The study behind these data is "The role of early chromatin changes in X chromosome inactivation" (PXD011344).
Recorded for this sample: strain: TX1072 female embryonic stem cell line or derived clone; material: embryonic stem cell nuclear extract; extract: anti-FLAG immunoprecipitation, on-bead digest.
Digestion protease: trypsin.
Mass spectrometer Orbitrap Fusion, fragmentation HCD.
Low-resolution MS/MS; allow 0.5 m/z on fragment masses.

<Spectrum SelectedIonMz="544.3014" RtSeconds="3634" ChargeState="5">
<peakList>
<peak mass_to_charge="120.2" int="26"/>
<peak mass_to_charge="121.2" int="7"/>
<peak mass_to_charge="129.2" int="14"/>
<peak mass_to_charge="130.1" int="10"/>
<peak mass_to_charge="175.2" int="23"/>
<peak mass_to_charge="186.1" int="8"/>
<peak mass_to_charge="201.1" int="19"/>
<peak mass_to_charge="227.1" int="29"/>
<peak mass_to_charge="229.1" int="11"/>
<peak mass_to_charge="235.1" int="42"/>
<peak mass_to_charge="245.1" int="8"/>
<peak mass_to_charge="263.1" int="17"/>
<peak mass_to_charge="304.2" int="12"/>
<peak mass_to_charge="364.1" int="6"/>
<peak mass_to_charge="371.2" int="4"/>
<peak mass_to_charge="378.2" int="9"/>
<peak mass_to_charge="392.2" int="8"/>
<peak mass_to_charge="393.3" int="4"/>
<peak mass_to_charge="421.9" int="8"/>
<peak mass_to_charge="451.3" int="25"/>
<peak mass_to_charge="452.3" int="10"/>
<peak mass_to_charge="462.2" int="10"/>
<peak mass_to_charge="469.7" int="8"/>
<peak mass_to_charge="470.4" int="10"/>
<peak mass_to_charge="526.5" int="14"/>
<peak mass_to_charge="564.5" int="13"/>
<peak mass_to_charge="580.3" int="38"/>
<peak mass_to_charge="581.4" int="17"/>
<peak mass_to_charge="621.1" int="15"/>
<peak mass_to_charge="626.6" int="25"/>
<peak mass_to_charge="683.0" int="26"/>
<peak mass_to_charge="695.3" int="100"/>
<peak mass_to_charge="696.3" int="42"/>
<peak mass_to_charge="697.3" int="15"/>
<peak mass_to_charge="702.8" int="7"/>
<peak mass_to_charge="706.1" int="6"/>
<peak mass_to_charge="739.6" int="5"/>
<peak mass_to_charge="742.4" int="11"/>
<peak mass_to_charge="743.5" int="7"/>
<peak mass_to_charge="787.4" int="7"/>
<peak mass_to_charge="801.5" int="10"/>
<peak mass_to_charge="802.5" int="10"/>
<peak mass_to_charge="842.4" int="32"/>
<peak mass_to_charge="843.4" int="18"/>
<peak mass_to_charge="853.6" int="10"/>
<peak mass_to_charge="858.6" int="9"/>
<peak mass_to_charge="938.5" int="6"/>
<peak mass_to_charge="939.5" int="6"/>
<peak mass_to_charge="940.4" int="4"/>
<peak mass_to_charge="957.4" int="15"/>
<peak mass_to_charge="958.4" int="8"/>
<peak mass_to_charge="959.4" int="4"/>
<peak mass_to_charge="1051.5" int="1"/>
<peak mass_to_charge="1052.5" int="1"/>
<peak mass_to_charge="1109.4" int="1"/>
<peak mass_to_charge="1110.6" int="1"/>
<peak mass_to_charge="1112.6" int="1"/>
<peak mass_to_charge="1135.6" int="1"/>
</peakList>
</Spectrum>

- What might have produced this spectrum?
  KEIEELKQELILAEIHNGVEQVR [very strong, 99%]

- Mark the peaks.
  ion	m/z
y12++	683.0
y11++	626.6
y1	175.2
b10++	621.1
y9++	526.5
b9++	564.5
b6	742.4
y7	801.5
b3++	186.1
y8++	469.7
y8	938.5
y13++	739.6
b3	371.2
y9	1051.5